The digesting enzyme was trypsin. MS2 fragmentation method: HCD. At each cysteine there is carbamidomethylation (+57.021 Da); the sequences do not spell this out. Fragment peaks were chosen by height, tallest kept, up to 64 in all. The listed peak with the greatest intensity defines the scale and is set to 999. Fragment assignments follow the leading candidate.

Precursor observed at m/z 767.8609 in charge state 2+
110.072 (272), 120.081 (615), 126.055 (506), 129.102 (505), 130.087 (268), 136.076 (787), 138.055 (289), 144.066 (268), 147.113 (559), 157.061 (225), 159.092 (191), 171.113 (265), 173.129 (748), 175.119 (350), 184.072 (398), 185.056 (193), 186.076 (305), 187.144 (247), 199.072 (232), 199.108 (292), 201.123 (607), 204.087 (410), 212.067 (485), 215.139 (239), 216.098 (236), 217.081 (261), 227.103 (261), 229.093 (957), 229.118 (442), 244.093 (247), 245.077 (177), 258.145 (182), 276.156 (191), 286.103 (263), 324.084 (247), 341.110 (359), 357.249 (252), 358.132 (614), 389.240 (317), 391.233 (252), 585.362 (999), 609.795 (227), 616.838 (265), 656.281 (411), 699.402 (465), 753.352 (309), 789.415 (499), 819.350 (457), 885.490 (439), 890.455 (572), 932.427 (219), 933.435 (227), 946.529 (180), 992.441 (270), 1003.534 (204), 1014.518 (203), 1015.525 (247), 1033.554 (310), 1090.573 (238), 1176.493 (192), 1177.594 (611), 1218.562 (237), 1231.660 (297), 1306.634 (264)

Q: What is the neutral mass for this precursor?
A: Result 1533.707 Da; calc: (m/z − 1.00728) × 2.

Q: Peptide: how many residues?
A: Residue count: 12.

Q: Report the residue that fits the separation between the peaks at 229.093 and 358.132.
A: The step is 129.039; glutamate (E) has residue mass 129.043 and matches it.

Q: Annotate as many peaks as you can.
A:
147.113 → y1
276.156 → y2
389.240 → y3
585.362 → y5
699.402 → y6
885.490 → y7
1014.518 → y8
1177.594 → y9
1306.634 → y10
229.093 → b2
358.132 → b3
129.102 → y1-H2O
130.087 → y1-NH3
258.145 → y2-H2O
212.067 → b2-NH3
341.110 → b3-NH3
136.076 → immonium Y
159.092 → immonium W
1015.525 → y8 isotope

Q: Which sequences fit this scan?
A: NNEYEWNPVLEK (99%)

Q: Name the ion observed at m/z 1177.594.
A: m/z 1177.594, ion y9, the last 9 residues (YEWNPVLEK), charge 1+.

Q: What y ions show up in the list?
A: y1, y2, y3, y5, y6, y7, y8, y9 and y10.